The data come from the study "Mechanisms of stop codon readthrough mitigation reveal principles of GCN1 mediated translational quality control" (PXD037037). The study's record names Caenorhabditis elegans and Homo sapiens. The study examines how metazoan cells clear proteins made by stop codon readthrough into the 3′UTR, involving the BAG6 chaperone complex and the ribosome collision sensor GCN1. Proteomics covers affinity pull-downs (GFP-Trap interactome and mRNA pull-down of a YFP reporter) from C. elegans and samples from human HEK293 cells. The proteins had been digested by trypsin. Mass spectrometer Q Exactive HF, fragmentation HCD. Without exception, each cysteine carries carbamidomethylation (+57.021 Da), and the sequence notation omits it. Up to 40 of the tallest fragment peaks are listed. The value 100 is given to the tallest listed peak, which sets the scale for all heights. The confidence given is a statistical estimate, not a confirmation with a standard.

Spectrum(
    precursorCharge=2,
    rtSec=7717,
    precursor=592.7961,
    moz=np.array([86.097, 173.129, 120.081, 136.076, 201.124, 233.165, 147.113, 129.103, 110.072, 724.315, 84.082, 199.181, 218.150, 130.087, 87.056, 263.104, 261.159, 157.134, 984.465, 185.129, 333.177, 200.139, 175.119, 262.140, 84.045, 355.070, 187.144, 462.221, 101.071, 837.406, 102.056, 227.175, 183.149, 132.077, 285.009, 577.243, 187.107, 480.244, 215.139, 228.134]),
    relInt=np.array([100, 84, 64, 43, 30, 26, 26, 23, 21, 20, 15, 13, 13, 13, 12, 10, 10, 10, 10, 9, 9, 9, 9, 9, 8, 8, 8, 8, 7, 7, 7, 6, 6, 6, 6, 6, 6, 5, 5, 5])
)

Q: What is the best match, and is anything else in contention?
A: SIFIFDEADK (secure)

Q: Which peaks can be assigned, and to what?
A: y1 (147.113); y2 (262.140); y3 (333.177); y4 (462.221); y5 (577.243); y6 (724.315); y7 (837.406); y8 (984.465); b2 (201.124); y1-H2O (129.103); y1-NH3 (130.087); a2 (173.129); internal IF-CO (233.165); internal IF (261.159); internal FD (263.104); imm E-H2O (84.045); imm K-NH3 (84.082); imm L/I (86.097); imm E (102.056); imm F (120.081)

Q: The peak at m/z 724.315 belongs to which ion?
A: Peak m/z 724.315 -> y6: the last 6 residues (FDEADK), charge 1+.

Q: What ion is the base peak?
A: Identity of m/z 86.097: imm L/I - the immonium ion of leucine or isoleucine.

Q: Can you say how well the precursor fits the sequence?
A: With a calculated m/z of 592.7953, the error comes to +1.3 ppm.

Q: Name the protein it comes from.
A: Torsin-like protein (ooc-5, Q95NU5, Caenorhabditis elegans), residues 173 to 182.